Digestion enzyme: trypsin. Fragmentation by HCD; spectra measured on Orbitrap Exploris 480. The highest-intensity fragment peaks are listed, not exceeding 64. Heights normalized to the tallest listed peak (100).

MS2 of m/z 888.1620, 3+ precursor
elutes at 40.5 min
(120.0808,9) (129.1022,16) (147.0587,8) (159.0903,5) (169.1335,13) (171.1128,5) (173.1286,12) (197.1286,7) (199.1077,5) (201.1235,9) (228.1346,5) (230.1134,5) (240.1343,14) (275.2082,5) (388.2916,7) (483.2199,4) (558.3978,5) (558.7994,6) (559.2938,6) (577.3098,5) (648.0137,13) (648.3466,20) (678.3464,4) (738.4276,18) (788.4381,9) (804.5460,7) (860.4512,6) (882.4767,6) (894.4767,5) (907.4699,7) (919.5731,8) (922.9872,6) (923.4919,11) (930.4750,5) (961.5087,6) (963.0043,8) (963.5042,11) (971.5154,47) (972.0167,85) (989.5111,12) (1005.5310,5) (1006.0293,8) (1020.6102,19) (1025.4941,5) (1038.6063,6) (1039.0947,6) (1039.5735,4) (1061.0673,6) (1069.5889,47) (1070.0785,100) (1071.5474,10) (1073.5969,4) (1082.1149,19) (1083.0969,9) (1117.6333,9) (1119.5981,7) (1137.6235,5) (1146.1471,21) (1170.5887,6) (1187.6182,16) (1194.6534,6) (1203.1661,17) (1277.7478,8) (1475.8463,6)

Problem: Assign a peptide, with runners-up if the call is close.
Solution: GSLNGASFRVPTPTGSLTDFVAVLKK (prob. 0.99)

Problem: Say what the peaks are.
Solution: 971.5154 [b10-18], 1146.1471 [y22^2+], 1082.1149 [y20^2+], 1020.6102 [y9], 738.4276 [y14^2+], 1203.1661 [y23^2+], 129.1022 [y1-18], 1187.6182 [b12], 240.1343 [b3-18], 989.5111 [b10], 1117.6333 [y21^2+], 120.0808 [F immonium], 1277.7478 [y12], 388.2916 [y3], 1475.8463 [y14], 1038.6063 [y19^2+], 1170.5887 [b12-17], 882.4767 [p-17^3+], 275.2082 [y2], 558.3978 [y5], 1137.6235 [y22-17^2+], 483.2199 [b6-17], 1073.5969 [y20-17^2+]

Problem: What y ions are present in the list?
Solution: y2, y3, y5, y9, y12, y14, y19, y20, y21, y22 and y23.

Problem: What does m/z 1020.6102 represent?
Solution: The ion y9 accounts for m/z 1020.6102: the last 9 residues (TDFVAVLKK), charge 1+.

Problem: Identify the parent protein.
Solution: Glyceraldehyde-3-phosphate dehydrogenase (Amuc_1417, B2UKW7), residues 224 to 249.

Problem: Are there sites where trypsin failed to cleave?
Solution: 2, located after R9 and K25.